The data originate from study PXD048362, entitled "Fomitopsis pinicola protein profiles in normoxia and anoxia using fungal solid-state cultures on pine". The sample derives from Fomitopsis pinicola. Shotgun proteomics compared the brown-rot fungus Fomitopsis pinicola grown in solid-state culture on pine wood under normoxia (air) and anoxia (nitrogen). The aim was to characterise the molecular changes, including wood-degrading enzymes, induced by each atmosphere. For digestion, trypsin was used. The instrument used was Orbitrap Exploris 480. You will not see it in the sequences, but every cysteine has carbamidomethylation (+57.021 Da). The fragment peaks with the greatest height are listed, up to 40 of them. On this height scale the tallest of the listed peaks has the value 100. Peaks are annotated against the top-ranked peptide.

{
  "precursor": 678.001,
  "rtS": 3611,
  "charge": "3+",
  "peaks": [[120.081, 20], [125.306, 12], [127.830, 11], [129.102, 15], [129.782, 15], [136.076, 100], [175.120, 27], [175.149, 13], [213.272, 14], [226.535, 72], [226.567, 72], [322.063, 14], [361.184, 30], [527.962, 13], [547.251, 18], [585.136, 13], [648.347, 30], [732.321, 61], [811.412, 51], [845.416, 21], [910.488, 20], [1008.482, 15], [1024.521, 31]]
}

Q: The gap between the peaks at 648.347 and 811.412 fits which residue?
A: That is a gap of 163.065, so it matches tyrosine (Y) (residue mass 163.063).

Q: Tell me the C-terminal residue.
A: R, that is, arginine.

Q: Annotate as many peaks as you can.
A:
m/z 175.120: y1 +R
m/z 361.184: y3 +GE
m/z 547.251: y5 +AD
m/z 732.321: y7 +NA
m/z 845.416: y8 +L
m/z 1008.482: y9 +Y
m/z 648.347: b6
m/z 811.412: b7 +Y
m/z 910.488: b8 +V
m/z 1024.521: b9 +N
m/z 136.076: Imm-Y

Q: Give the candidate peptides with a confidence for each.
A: {"RSLGYAYVNYLNAADGER": 0.99}

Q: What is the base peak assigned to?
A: You are looking at Imm-Y at m/z 136.076, which corresponds to the immonium ion of tyrosine.